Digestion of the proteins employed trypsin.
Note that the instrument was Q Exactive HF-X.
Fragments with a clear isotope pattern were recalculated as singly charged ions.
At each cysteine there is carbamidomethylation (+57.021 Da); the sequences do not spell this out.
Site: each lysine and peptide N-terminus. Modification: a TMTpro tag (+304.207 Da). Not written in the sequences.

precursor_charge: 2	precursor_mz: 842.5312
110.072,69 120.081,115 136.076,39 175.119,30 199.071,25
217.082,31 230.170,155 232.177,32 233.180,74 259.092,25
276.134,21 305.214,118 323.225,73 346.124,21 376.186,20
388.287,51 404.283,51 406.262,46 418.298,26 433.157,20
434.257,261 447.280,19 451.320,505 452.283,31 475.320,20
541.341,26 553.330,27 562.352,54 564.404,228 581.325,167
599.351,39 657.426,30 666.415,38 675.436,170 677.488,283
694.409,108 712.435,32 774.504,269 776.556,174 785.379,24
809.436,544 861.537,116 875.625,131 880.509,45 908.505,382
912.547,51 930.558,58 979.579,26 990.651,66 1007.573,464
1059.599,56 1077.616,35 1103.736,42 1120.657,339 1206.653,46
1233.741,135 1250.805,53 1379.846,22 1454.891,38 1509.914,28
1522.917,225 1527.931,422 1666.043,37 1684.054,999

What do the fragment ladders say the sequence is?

Charge 2+ and m/z 842.5312 put the neutral mass of the precursor at 1683.048 Da.

y ladder from the C-terminus, baseline water + proton = 19.018:
y1 451.320: +432.302 = K(+304.21)
y2 564.404: +113.084 = L/I
y3 677.488: +113.084 = L/I
y4 776.556: +99.068 = V
y5 875.625: +99.069 = V
y6 990.651: +115.026 = D
y7 1103.736: +113.085 = L/I
y8 1250.805: +147.069 = F
How far from the last y ion to MH+? 433.25 = E with the terminal +304.21

b ladder, read from the N-terminal end, beginning with a proton (1.007):
b1 434.257: +433.250 = E with the terminal +304.21
b2 581.325: +147.068 = F
b3 694.409: +113.084 = L/I
b4 809.436: +115.027 = D
b5 908.505: +99.069 = V
b6 1007.573: +99.068 = V
b7 1120.657: +113.084 = L/I
b8 1233.741: +113.084 = L/I
From: last b ion; to: whole peptide (MH+ - H2O); difference: 432.30 = K(+304.21)

It matches EFLDVVLIK, which is 1683.047 Da by calculation. Note that the steps do not separate L from I.

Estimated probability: 0.99
Ion assignments: 451.320 y1; 564.404 y2; 677.488 y3; 776.556 y4; 875.625 y5; 990.651 y6; 1103.736 y7; 1250.805 y8; 434.257 b1; 581.325 b2; 694.409 b3; 809.436 b4; 908.505 b5; 1007.573 b6; 1120.657 b7; 1233.741 b8; 406.262 a1; 553.330 a2; 666.415 a3; 880.509 a5; 979.579 a6; 1684.054 precursor; 376.186 internal FLD; 120.081 imm. F; 305.214 tag ion